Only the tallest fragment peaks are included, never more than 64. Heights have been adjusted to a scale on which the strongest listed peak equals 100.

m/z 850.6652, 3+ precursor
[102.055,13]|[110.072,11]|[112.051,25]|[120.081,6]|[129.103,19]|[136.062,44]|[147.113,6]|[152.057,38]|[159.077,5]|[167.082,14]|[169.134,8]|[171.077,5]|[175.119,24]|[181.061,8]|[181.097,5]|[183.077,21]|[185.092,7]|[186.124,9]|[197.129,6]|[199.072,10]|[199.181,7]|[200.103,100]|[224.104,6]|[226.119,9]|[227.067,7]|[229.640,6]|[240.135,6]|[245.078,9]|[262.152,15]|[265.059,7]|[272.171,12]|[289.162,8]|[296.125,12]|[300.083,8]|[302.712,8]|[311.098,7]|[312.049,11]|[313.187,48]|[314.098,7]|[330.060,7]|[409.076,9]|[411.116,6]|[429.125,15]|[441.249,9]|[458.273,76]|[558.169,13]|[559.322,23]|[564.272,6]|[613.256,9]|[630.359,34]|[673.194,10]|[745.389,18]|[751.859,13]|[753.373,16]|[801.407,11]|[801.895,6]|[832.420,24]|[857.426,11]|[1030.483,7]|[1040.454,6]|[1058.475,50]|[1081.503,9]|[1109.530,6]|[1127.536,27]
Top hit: AQIIDS[+79.9663]DEEDEPS[+79.9663]ESDATPVSR
Confidence in the match: 98%
Other contenders: none in contention
Modified residues: phosphorylation on S6 and phosphorylation on S13; Precursor mass error: +0.2 ppm; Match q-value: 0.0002; Protein: Chromodomain helicase (crf6-1, V5IRK0); Taxon: Neurospora crassa; Measured neutral mass: 2548.974 Da
Peak identities: 102.055 = E immonium | 169.134 = internal PV-CO | 175.119 = y1 | 183.077 = b2-NH3 | 197.129 = internal PV | 200.103 = b2 | 227.067 = internal DE-H2O | 229.640 = y4++ | 245.078 = internal DE | 262.152 = y2 | 265.059 = internal PS[+79.9663] | 313.187 = b3 | 441.249 = y4-NH3 | 458.273 = y4 | 559.322 = y5 | 564.272 = y11-H3PO4++ | 613.256 = y11++ | 630.359 = y6 | 745.389 = y7 | 832.420 = y8 | 1030.483 = y10-H3PO4 | 1127.536 = y11-H3PO4

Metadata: Origin (species): Neurospora crassa. Sample conditions: strain: FGSC 2489; genotype: wild type; medium: Vogel's salts, pre-grown on 2% sucrose; treatment: D-galacturonic acid + L-rhamnose; dose: 1 mM each; time: 2 minute; extract: IMAC phosphopeptide enrichment. enzyme=trypsin. Tandem mass spectra were obtained on Q Exactive.